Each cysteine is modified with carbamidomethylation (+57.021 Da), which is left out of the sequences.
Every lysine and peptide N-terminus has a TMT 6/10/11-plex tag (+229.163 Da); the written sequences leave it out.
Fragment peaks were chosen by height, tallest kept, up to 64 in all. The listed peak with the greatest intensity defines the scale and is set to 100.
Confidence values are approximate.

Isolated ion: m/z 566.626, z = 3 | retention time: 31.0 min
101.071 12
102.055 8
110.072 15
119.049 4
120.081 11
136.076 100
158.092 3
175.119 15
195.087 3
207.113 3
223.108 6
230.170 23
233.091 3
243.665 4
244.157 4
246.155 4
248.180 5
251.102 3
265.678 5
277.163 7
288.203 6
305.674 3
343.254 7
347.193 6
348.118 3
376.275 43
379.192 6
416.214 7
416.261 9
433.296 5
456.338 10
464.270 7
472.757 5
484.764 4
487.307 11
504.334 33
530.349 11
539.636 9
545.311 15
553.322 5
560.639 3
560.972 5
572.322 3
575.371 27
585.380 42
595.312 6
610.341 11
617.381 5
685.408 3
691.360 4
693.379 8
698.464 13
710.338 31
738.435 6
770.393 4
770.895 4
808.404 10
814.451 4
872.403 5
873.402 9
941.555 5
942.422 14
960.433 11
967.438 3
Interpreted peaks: 136.076 = imm. Y, 376.275 = y1, 504.334 = y2, 710.338 = b4, 575.371 = y3, 230.170 = whole tag, 942.422 = b6-H2O, 101.071 = imm. Q, 487.307 = y2-NH3, 960.433 = b6, 873.402 = b5, 464.270 = b2, 595.312 = b3, 738.435 = y4, 223.108 = internal YS-CO, 244.157 = y2-NH3 2+, 233.091 = internal YS-H2O, 251.102 = internal YS
Candidate sequences:
  YAMDYSYAQK | 99%
Modified residues: only the fixed ones; Calculated monoisotopic mass: 1696.8536 Da; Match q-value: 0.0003; Protein match: dTDP-glucose 4,6-dehydratase (rfbB, A0ABX6NBG7); Position in protein: 283-292; Species: Oceanidesulfovibrio marinus

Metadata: This sample is of Oceanidesulfovibrio marinus origin. The sample: run type: fraction series; strain: CS1; material: cells. Digestion of the proteins employed trypsin. Data were collected with HCD fragmentation on Q Exactive Plus.